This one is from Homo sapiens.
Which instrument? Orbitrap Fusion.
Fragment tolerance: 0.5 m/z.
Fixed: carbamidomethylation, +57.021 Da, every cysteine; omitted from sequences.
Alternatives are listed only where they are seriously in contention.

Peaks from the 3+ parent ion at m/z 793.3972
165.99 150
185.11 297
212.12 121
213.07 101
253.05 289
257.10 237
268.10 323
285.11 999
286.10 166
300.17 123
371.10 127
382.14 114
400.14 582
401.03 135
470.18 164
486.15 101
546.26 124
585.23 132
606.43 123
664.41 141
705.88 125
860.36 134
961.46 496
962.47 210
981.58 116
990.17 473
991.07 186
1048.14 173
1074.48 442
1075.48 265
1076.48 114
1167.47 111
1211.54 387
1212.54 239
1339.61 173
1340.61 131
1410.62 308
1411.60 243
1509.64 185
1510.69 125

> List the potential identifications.
FHDPDSAVVAQHLTNTVFVDR[+10.0083]
Chance of being right: 99%

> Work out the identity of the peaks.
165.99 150 unknown
185.11 297 y1
212.12 121 unknown
213.07 101 unknown
253.05 289 unknown
257.10 237 a2
268.10 323 unknown
285.11 999 b2
286.10 166 unknown
300.17 123 y2
371.10 127 unknown
382.14 114 y3-NH3 or b3-H2O
400.14 582 b3
401.03 135 b3 isotope
470.18 164 unknown
486.15 101 unknown
546.26 124 y4
585.23 132 unknown
606.43 123 y10++
664.41 141 unknown
705.88 125 y12++
860.36 134 y7
961.46 496 y8
962.47 210 y8 isotope
981.58 116 b18-H2O++ or y18-NH3++
990.17 473 y18++
991.07 186 unknown
1048.14 173 unknown
1074.48 442 y9
1075.48 265 y9 isotope
1076.48 114 unknown
1167.47 111 b11
1211.54 387 y10
1212.54 239 y10 isotope
1339.61 173 y11
1340.61 131 y11 isotope
1410.62 308 y12
1411.60 243 y12 isotope
1509.64 185 y13
1510.69 125 y13 isotope

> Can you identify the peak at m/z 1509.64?
Ion y13 is the peak at m/z 1509.64: the last 13 residues (VAQHLTNTVFVDR), charge 1+.

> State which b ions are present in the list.
b2, b3 and b11.

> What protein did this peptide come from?
Serine/arginine-rich splicing factor 11 (SRSF11, Q05519), residues 83 to 103.

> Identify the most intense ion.
m/z 285.11, ion b2, the first 2 residues (FH), charge 1+.